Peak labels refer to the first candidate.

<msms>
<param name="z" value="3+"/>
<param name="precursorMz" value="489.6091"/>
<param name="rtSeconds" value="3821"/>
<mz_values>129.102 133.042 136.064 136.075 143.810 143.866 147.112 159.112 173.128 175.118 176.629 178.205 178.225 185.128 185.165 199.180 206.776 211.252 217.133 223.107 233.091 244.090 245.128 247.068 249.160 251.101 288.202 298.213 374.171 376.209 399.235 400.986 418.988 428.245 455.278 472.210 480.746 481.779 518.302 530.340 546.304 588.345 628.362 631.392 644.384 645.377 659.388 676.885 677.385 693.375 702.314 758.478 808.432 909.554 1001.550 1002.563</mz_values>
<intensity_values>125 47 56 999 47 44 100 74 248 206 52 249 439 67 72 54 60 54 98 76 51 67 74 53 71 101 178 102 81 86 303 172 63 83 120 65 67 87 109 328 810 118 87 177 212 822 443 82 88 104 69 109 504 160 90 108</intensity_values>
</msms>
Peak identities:
175.118 → y1
288.202 → y2
530.340 → y3
808.432 → y5
399.235 → b3
546.304 → b4
659.388 → b5
631.392 → a5
136.075 → immonium Y
Plausible peptides: {"RLEFLYDK[GG]LR": "very high, 99%"}
PTMs: a diglycine remnant of ubiquitin on K8; Elemental formula: C67H107N19O18; Calculated monoisotopic mass: 1465.8041 Da; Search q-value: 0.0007; Source protein: Protein transport protein Sec31A (SEC31A, O94979); Residues: 1149-1158; Neutral mass: 1465.805 Da

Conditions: Origin (species): Homo sapiens. Sample conditions: strain: HEK293T; material: cells; genotype: mysterin RING finger mutant (H4014N) overexpression; extract: K-ε-GG ubiquitin remnant peptide enrichment. The enzyme used for digestion was trypsin. These are HCD spectra acquired on Orbitrap Fusion Lumos.